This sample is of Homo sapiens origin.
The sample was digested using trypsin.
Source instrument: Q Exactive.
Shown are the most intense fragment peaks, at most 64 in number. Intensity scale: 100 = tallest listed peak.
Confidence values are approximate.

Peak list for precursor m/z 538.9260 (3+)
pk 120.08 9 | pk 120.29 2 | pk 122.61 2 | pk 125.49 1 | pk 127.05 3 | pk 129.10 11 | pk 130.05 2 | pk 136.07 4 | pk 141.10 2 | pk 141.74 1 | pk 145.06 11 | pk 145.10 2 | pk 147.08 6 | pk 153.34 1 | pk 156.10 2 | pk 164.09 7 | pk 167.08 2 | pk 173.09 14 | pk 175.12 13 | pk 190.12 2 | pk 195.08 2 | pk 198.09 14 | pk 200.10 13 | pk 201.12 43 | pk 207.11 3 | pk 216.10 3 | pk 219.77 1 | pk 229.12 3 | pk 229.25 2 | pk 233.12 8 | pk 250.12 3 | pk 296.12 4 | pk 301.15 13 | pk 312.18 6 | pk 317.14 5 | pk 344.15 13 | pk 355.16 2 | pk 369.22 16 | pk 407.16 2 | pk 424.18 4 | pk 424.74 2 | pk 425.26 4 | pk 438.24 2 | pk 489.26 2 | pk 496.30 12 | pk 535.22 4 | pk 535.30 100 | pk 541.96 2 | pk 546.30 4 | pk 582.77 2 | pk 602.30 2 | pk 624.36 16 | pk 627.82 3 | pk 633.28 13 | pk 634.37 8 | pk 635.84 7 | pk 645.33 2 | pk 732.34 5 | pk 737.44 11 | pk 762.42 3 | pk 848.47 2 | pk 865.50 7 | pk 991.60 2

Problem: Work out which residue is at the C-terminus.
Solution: Arginine [R].

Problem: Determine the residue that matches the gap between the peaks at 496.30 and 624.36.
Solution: The spacing comes out at 128.06. That corresponds to glutamine (Q), residue mass 128.06.

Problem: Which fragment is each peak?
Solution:
- 175.12: y1 +R
- 312.18: y2 +H
- 425.26: y3 +L
- 496.30: y4 +A
- 624.36: y5 +Q
- 737.44: y6 +I
- 369.22: y6^2
- 865.50: y7 +Q
- 546.30: y9^2 +PE
- 229.12: b2 +DI
- 848.47: y7-NH3
- 424.74: y7-NH3^2
- 489.26: y8-NH3^2
- 201.12: a2
- 355.16: int. PEQ

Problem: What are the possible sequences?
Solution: DIQS(+79.97)PEQIQALHR (0.99)

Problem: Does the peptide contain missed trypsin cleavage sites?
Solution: It has none.